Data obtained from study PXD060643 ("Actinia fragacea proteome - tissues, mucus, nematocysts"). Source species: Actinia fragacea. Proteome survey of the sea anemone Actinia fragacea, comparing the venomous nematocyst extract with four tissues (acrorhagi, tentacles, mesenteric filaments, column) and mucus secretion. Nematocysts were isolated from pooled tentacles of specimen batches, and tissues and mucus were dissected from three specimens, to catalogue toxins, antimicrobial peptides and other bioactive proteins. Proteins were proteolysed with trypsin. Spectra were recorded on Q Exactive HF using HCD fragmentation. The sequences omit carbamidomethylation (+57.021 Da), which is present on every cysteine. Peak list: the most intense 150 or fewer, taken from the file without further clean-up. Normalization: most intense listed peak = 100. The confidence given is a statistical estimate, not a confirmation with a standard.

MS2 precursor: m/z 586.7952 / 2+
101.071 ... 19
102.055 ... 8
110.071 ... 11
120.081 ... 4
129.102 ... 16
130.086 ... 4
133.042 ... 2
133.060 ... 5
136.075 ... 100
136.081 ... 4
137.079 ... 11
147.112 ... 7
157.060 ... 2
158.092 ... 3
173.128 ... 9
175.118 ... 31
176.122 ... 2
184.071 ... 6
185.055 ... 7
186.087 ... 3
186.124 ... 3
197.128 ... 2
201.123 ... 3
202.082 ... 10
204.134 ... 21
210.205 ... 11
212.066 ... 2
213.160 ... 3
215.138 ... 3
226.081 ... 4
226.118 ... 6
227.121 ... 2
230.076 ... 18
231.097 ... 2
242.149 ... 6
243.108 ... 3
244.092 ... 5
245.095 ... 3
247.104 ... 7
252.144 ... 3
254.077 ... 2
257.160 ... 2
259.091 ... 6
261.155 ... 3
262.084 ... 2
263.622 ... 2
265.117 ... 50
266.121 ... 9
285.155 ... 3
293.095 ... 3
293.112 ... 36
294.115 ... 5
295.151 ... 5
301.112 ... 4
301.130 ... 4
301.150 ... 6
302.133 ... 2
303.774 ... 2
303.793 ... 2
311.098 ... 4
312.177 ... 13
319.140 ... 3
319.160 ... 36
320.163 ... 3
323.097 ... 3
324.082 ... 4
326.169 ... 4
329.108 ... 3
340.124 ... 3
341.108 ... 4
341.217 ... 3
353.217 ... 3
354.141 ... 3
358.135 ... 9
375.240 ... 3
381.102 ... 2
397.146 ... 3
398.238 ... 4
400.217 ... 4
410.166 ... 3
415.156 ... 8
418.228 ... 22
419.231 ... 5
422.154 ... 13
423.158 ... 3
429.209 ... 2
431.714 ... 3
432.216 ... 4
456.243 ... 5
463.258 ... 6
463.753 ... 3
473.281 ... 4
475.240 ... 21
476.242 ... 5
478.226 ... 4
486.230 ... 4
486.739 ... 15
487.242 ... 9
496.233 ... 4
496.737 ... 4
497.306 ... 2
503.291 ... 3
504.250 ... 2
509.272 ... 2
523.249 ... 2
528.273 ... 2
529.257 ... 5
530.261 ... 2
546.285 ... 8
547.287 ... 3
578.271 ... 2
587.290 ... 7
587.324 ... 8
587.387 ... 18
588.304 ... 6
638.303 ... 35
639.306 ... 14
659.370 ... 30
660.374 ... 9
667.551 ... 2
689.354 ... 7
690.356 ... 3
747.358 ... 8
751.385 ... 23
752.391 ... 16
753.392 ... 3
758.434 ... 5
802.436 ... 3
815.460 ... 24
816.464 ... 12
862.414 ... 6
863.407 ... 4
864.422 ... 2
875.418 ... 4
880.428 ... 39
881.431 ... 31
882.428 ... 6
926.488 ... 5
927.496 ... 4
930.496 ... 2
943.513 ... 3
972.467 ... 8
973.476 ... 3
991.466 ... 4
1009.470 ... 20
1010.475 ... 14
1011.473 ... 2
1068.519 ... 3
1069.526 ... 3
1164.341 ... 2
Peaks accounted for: 147.112 y1 +K, 204.134 y2 +G, 319.160 y3 +N[Deamidated], 418.228 y4 +V, 546.285 y5 +Q, 659.370 y6 +L, 758.434 y7 +V, 815.460 y8 +G, 943.513 y9 +Q, 230.076 b2 +ND, 358.135 b3 +Q, 415.156 b4 +G, 129.102 y1-18, 130.086 y1-17, 186.124 y2-18, 301.150 y3-18, 400.217 y4-18, 529.257 y5-17, 926.488 y9-17, 463.753 y9-17^2, 212.066 b2-18, 340.124 b3-18, 341.108 b3-17, 397.146 b4-18, 202.082 a2, 285.155 QGV internal, 301.112 DQG internal, 341.217 VLQ internal, 398.238 QGVL internal, 456.243 LQVN[Deamidated] internal, 101.071 Q immonium, 320.163 y3+i, 419.231 y4+i, 530.261 y5-17+i, 547.287 y5+i, 660.374 y6+i, 816.464 y8+i, 927.496 y9-17+i
Putative peptide: NDQGVLQVN[Deamidated]GK [good]
Formula: C48H81N15O19; Calculated monoisotopic mass: 1171.5833 Da; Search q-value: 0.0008; Measured neutral mass: 1171.576 Da; Residues whose order the peaks leave open: N1-D2